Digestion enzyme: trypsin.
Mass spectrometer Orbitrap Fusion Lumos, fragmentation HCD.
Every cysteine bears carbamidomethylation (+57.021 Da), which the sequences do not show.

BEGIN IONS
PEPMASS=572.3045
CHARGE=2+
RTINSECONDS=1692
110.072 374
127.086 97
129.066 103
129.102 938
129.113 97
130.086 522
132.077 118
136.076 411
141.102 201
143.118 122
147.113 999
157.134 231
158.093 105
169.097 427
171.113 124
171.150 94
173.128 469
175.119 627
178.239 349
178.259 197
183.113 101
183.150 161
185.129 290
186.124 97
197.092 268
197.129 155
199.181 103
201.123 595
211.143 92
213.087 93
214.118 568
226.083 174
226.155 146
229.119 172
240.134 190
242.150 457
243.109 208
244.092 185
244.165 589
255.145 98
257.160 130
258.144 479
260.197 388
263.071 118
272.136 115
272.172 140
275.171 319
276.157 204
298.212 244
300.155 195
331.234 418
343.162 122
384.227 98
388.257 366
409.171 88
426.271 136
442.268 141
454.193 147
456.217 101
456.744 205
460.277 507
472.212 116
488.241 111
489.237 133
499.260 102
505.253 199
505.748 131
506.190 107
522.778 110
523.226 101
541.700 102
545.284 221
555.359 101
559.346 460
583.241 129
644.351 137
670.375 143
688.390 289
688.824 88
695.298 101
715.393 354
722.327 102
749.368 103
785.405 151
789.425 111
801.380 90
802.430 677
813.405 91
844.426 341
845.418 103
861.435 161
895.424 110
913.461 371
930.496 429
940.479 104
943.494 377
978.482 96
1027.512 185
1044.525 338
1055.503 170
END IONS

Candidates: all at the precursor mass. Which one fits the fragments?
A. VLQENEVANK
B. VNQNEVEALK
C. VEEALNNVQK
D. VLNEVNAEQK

Selected: B, VNQNEVEALK. The number of matched b and y ions is 3 for A, 11 for B, 5 for C and 4 for D.

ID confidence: almost certain
Peak annotations:
| m/z | ion |
|---|---|
| 129.10 | y1-H2O |
| 130.09 | y1-NH3 |
| 147.11 | y1 |
| 186.12 | a2 |
| 197.09 | b2-NH3 |
| 214.12 | b2 |
| 260.20 | y2 |
| 300.16 | internal VEA |
| 331.23 | y3 |
| 343.16 | internal NEV |
| 442.27 | y4-H2O |
| 456.22 | b4 |
| 456.74 | y8-H2O^2 |
| 460.28 | y4 |
| 559.35 | y5 |
| 670.38 | y6-H2O |
| 688.39 | y6 |
| 785.41 | y7-NH3 |
| 802.43 | y7 |
| 913.46 | y8-NH3 |
| 930.50 | y8 |
| 1027.51 | y9-NH3 |
| 1044.53 | y9 |